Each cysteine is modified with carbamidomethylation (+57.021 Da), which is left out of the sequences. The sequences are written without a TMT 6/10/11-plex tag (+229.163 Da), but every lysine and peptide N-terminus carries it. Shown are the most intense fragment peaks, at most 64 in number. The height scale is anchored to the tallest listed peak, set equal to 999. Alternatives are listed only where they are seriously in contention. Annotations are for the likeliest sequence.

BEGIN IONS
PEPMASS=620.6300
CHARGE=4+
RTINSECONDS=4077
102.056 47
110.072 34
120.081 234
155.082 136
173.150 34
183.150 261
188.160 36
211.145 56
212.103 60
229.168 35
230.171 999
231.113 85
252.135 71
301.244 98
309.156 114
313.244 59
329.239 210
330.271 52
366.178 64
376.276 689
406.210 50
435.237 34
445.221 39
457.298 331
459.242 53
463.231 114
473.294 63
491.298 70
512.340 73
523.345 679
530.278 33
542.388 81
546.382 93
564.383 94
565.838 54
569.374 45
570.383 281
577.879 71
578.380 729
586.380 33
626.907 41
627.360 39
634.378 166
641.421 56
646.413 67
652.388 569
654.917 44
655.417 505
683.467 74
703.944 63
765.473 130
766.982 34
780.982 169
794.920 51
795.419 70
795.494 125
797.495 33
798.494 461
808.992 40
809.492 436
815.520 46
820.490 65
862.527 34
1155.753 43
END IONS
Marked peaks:
m/z 376.276: y1
m/z 523.345: y2
m/z 652.388: y3
m/z 765.473: y4
m/z 862.527: y5
m/z 329.239: b1
m/z 457.298: b2
m/z 570.383: b3
m/z 683.467: b4
m/z 798.494: b5
m/z 1155.753: b6
m/z 578.380: b6^2+
m/z 626.907: b7^2+
m/z 655.417: b8^2+
m/z 703.944: b9^2+
m/z 780.982: b11^2+
m/z 809.492: b12^2+
m/z 634.378: y3-18
m/z 569.374: b6-18^2+
m/z 646.413: b8-18^2+
m/z 301.244: a1
m/z 542.388: a3
m/z 155.082: int PG
m/z 183.150: int PI-28
m/z 211.145: int PI
m/z 212.103: int PGG
m/z 252.135: int PGP
m/z 309.156: int GPPG
m/z 406.210: int PGPPG
m/z 463.231: int PGPPGG
m/z 473.294: int DK
m/z 512.340: int KPG
m/z 586.380: int LDK
m/z 102.056: immonium E
m/z 120.081: immonium F
m/z 230.171: whole tag
Call: VQILDKPGPPGGPIEFK 99%
Modifications: only the fixed ones | Error: +3.6 ppm | From protein: Titin (Ttn, A2ASS6) | Measured neutral mass: 2478.491 Da | Order not fixed by the main ion series: P10-G11

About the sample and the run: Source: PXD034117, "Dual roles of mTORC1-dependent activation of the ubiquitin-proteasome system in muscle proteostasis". The sample was obtained from Mus musculus. Experimental condition: material: skeletal muscle. Proteins were cut into peptides with trypsin. MS/MS acquired on Q Exactive HF.